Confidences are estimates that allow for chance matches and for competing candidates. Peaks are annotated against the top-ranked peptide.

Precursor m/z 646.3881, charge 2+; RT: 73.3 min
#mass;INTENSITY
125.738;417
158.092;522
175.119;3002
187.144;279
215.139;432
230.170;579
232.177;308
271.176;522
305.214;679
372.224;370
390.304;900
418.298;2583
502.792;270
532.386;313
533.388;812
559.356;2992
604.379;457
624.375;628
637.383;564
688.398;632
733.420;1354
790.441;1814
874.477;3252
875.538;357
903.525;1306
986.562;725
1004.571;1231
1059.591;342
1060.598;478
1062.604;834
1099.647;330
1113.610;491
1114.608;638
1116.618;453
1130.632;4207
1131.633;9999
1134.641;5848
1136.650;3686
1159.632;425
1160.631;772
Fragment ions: 175.119 is y1, 559.356 is y5, 688.398 is y6, 874.477 is y7, 418.298 is b1, 604.379 is b2, 733.420 is b3, 790.441 is b4, 903.525 is b5, 1004.571 is b6, 158.092 is y1-17, 271.176 is y2-17, 372.224 is y3-17, 986.562 is b6-18, 1099.647 is b7-18, 390.304 is a1, 637.383 is precursor-18(2+), 187.144 is internal LT-28, 215.139 is internal LT, 305.214 is whole tag
First choice: (tmtpro)-IWEGLTLR
Confidence: secure
PTMs: a TMTpro tag on the N-terminus
Elemental formula: C54[13C]7H99N13[15N]2O15
Calculated monoisotopic mass: 1290.7621 Da
Intensity explained: 43%
Organism: Mus musculus

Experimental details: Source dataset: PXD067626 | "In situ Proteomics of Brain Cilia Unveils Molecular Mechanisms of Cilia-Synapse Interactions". Taxonomy: Mus musculus. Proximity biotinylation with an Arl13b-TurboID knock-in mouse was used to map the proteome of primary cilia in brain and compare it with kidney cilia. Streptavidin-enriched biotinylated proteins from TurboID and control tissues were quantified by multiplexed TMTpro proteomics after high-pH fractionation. Sample conditions: extract: streptavidin-enriched biotinylated proteins; fraction: fraction 10. Protease used: trypsin. Which fragmentation method? HCD.